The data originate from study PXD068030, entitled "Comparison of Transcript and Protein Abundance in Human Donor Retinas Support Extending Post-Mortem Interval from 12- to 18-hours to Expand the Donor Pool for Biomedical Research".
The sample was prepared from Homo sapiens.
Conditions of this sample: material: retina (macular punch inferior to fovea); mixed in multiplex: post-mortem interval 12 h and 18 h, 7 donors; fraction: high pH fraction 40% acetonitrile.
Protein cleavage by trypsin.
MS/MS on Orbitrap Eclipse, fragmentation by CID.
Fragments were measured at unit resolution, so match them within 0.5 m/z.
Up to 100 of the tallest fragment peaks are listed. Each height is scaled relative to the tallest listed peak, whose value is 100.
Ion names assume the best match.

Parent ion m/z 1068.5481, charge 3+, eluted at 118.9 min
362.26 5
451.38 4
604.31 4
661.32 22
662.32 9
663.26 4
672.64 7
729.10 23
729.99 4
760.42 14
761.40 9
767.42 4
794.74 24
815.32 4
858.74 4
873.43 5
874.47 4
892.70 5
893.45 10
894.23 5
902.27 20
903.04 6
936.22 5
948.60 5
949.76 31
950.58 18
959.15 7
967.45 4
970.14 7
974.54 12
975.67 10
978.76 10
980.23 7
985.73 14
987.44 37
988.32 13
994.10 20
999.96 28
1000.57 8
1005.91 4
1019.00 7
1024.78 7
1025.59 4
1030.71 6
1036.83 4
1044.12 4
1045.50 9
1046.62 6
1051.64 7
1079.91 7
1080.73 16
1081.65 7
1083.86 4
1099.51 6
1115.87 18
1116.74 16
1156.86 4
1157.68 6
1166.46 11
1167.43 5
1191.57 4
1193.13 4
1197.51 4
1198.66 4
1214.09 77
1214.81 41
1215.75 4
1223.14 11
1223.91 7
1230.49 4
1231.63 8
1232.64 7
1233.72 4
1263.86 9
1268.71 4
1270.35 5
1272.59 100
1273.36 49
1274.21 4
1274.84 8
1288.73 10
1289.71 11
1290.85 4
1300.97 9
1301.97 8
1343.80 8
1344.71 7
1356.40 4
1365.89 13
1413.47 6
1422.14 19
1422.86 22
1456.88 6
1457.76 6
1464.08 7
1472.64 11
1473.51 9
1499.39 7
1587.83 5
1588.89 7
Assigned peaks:
362.26	y(4)
604.31	y(6) +EI
661.32	y(7) +G
760.42	y(8) +V
873.43	y(9) +L
974.54	y(10) +T
1045.50	y(11) +A
1231.63	y(12) +W
1288.73	y(13) +G
1343.80	b(10)
1456.88	b(11) +L
729.10	b(11)++
1587.83	b(12) +M
902.27	b(14)++ +QS
987.44	b(16)++ +LG
1115.87	b(18)++ +WA
1166.46	b(19)++ +T
1272.59	b(21)++ +LV
1300.97	b(22)++ +G
1422.14	b(24)++ +EI
1472.64	b(25)++ +T
949.76	b(15)-H2O++
1214.09	b(20)-H2O++
662.32	y(7) iso1
761.40	y(8) iso1
874.47	y(9) iso1
1046.62	y(11) iso1
1232.64	y(12) iso1
1344.71	b(10) iso1
Candidate: [TMTpro]-TATAAEEFAFLMQSLGWATLVGEITAGN
Conf.: 0.90
Other contenders: none
Modifications: a TMTpro tag on the N-terminus
Calculated mass: 3202.6181 Da
Share of listed intensity explained: 45%
Termini: one end was not made by the enzyme
Order not shown by the fragments: T1-F10, Q13-S14, E23-I24, A26-N28